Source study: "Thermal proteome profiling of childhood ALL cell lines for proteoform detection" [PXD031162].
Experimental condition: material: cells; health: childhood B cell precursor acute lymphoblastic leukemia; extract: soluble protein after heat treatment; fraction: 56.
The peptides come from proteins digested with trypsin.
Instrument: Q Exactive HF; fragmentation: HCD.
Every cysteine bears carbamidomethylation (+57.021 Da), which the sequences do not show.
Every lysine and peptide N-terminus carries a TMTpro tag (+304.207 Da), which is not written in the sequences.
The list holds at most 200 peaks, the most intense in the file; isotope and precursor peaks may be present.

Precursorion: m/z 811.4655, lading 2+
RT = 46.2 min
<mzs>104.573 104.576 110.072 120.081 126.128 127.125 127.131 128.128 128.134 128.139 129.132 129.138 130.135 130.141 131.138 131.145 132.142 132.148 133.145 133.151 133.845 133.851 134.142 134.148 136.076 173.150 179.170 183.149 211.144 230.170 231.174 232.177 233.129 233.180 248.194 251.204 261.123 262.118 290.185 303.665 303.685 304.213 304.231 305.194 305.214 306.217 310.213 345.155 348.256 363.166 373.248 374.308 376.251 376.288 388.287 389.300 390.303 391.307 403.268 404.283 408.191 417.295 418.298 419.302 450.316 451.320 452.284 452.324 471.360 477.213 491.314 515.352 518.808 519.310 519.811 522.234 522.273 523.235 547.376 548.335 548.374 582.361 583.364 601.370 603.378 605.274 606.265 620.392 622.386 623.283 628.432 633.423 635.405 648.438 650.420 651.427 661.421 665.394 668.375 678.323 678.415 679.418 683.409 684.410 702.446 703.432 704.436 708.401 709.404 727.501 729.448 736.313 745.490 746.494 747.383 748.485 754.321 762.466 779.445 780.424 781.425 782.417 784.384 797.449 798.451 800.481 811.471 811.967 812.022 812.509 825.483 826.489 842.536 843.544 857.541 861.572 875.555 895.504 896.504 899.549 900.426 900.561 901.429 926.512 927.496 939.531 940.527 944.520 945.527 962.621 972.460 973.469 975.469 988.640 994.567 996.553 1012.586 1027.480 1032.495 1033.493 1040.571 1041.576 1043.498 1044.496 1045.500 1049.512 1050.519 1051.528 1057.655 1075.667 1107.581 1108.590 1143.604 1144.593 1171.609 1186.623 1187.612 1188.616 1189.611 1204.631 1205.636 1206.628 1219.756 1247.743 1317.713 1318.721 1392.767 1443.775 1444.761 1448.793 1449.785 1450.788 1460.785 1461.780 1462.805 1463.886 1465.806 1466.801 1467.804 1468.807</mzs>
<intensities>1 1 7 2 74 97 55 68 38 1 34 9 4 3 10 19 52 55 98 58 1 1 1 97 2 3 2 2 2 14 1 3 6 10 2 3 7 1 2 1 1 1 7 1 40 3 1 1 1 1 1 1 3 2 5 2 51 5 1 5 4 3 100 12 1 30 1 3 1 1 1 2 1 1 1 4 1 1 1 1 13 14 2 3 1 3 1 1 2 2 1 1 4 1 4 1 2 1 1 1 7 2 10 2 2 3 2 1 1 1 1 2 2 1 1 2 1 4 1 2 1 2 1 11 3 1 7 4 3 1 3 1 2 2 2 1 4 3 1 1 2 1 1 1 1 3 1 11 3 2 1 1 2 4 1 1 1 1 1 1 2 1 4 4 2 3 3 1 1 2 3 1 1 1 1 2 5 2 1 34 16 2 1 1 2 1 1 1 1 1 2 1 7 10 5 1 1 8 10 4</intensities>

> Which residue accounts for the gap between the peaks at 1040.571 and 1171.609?
The step is 131.038; methionine (M) has residue mass 131.040 and matches it.

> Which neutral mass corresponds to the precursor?
Applying (m/z − 1.00728) × 2 yields 1620.916 Da.

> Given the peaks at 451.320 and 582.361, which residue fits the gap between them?
It works out to 131.041, which fits methionine (M) (residue mass 131.040).

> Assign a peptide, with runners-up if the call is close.
LPYFNTMK (very high)

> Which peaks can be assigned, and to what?
imm(F) at 120.081; tag reporter at 126.128; tag reporter at 127.125; tag reporter at 127.131; tag reporter at 128.128; tag reporter at 128.134; tag reporter at 128.139; tag reporter at 129.132; tag reporter at 129.138; tag reporter at 130.135; tag reporter at 130.141; tag reporter at 131.138; tag reporter at 131.145; tag reporter at 132.142; tag reporter at 132.148; tag reporter at 133.145; tag reporter at 133.151; tag reporter at 134.142; tag reporter at 134.148; imm(Y) at 136.076; PY-CO internal at 233.129; PY internal at 261.123; FN internal at 262.118; cleaved tag at 305.214; cleaved tag iso1 at 306.217; FNT-H2O internal at 345.155; FNT internal at 363.166; a1 at 390.303; a1 iso1 at 391.307; PYF internal at 408.191; b1 at 418.298; b1 iso1 at 419.302; y1 at 451.320; y1 iso1 at 452.324; b2 at 515.352; PYFN internal at 522.234; PYFN internal iso1 at 523.235; y2 at 582.361; y2 iso1 at 583.364; PYFNT internal at 623.283; a3 at 650.420; a3 iso1 at 651.427; y3-H2O at 665.394; b3 at 678.415; b3 iso1 at 679.418; y3 at 683.409; y3 iso1 at 684.410; PYFNTM internal at 754.321; y4-H2O at 779.445; y4-NH3 at 780.424; y4-NH3 iso1 at 781.425; y4 at 797.449; y4 iso1 at 798.451; parent++ at 811.471; parent++ iso1 at 811.967; b4 at 825.483; b4 iso1 at 826.489; y5-H2O at 926.512; y5-NH3 at 927.496; b5 at 939.531; b5 iso1 at 940.527; y5 at 944.520; y5 iso1 at 945.527; b6 at 1040.571; b6 iso1 at 1041.576; y6 at 1107.581; y6 iso1 at 1108.590; b7 at 1171.609; y7-H2O at 1186.623; y7-NH3 at 1187.612; y7-NH3 iso1 at 1188.616; y7-NH3 iso2 at 1189.611; y7 at 1204.631; y7 iso1 at 1205.636

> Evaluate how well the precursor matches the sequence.
Expected m/z 811.4670; deviation -1.9 ppm.

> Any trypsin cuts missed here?
No missed cleavages.

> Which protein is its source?
Cyclin-dependent kinase 12 (CDK12, Q9NYV4), residues 966 to 973; it is shared, with other genes numbering 1.